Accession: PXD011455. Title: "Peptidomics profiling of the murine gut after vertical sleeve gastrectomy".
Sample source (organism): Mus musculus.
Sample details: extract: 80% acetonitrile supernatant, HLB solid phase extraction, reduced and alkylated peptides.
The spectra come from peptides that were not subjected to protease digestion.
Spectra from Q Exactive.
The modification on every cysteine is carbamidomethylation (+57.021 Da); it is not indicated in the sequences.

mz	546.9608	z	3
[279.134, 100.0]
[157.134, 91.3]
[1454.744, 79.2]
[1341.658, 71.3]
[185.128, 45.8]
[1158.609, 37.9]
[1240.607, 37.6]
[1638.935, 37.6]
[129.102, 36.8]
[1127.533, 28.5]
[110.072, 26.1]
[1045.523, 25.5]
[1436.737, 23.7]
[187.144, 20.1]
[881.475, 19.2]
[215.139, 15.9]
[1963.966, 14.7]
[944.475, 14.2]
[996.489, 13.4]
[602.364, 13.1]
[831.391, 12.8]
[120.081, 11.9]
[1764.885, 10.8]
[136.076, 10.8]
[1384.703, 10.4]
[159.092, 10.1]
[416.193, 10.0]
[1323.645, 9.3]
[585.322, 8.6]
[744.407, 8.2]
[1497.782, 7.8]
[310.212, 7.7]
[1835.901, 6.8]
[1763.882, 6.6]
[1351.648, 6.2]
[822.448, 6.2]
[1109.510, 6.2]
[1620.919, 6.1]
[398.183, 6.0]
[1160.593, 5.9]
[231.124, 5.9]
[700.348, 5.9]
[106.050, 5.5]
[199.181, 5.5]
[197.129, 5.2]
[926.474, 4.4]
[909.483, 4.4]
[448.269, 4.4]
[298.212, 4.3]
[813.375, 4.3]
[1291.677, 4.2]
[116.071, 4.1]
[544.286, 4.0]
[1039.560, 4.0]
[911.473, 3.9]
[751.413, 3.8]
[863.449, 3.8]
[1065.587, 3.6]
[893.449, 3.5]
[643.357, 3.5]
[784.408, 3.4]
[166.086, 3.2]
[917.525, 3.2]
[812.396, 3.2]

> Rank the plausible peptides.
ALLTIMDHTVKHPY [0.99]

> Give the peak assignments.
imm(H) at 110.07, imm(Y) at 136.08, a2 at 157.13, b2 at 185.13, int. LT-CO at 187.14, int. LT-H2O at 197.13, int. LT at 215.14, y2 at 279.13, b3 at 298.21, y3-H2O at 398.18, y3 at 416.19, y4 at 544.29, y5 at 643.36, y6 at 744.41, y13++ at 784.41, y7-H2O at 863.45, y8 at 996.49, y9-H2O at 1109.51, y9 at 1127.53, y10 at 1240.61, y11-H2O at 1323.65, y11 at 1341.66, y12-H2O at 1436.74, y12 at 1454.74

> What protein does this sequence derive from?
Carboxypeptidase A1 (Cpa1, Q7TPZ8), residues 406 to 419.